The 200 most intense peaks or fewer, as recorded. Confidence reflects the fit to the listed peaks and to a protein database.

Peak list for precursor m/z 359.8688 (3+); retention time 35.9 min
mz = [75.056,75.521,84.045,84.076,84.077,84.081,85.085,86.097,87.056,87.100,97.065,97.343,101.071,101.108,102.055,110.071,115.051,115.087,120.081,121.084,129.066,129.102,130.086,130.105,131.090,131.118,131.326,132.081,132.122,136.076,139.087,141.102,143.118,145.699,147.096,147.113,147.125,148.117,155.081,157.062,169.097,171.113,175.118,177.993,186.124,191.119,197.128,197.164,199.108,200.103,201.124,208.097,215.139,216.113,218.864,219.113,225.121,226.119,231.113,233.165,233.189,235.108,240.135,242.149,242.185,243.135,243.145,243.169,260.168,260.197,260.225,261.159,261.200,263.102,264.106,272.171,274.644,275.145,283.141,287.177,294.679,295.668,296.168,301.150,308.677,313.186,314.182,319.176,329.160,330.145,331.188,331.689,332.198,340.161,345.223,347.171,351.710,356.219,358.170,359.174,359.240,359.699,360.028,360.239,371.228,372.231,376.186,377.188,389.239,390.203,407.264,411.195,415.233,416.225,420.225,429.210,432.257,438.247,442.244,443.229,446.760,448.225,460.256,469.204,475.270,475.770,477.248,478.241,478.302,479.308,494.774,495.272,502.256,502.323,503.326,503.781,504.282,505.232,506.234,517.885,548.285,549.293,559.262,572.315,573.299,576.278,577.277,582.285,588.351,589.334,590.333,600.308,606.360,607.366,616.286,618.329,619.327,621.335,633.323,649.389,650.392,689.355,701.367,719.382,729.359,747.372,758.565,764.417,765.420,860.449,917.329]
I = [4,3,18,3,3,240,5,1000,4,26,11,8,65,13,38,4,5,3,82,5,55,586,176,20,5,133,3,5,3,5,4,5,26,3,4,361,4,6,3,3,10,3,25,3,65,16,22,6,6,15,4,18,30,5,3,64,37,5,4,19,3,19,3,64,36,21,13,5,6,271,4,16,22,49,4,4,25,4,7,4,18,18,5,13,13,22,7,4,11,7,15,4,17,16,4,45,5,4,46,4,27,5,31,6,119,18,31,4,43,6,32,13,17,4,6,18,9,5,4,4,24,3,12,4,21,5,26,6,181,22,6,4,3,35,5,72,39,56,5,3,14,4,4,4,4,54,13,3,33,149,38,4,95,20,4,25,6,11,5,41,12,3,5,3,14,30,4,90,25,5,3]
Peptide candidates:
1. AGGKDFIELK (99%)
Theoretical neutral mass: 1076.5866 Da
Explained intensity: 72%
Neutral mass: 1076.585 Da
Order not shown by the fragments: none
Peak labels:
imm. E-H2O	84.045
imm. K-NH3	84.081
imm. K-NH3 isotope	85.085
imm. L/I	86.097
internal GG-CO	87.056
imm. L/I isotope	87.100
a2	101.071
imm. K	101.108
imm. E	102.055
internal GG	115.051
imm. F	120.081
imm. F isotope	121.084
b2	129.066
y1-H2O	129.102
y1-NH3	130.086
y1-H2O isotope	130.105
y1-NH3 isotope	131.090
y1	147.113
y1 isotope	148.117
internal GK	186.124
internal IE-CO	215.139
internal IE-H2O	225.121
internal FI-CO	233.165
internal DF-CO	235.108
y2-H2O	242.185
internal IE	243.135
internal GGK	243.145
y2-NH3	243.169
y2	260.197
internal FI	261.159
y2 isotope	261.200
internal DF	263.102
internal DF isotope	264.106
internal GKD	301.150
b4	314.182
internal IEL	356.219
internal GGKD	358.170
internal GGKD isotope	359.174
y3-H2O	371.228
y3-H2O isotope	372.231
internal DFI	376.186
internal DFI isotope	377.188
y3	389.239
internal FIE	390.203
b5-H2O	411.195
b5	429.210
y7-NH3++	438.247
y7++	446.760
y8++	475.270
y8++ isotope	475.770
y9-H2O++	494.774
y9-H2O++ isotope	495.272
y4	502.323
y4 isotope	503.326
y9++	503.781
internal KDFI	504.282
internal DFIE	505.232
internal DFIE isotope	506.234
a6	548.285
a6 isotope	549.293
b6	576.278
b6 isotope	577.277
y5	649.389
y5 isotope	650.392
b7	689.355
y6	764.417
y6 isotope	765.420
Looks chimeric with: ALGAFLK, 2+, precursor 360.23. Ions: b3 242.149, b4 313.186, y3 407.264, b5 460.256, y4 478.302

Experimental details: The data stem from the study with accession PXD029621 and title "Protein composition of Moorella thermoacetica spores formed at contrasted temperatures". Sample species: Moorella thermoacetica ATCC 39073. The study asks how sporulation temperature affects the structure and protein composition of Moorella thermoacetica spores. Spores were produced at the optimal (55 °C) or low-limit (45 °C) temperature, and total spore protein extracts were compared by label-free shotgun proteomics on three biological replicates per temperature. Recorded for this sample: strain: ATCC 39073; material: spores; treatment: sporulation at 55 °C; medium: meat liver agar; extract: total spore protein extract. The digesting enzyme was trypsin. Setup: Exactive Plus, HCD.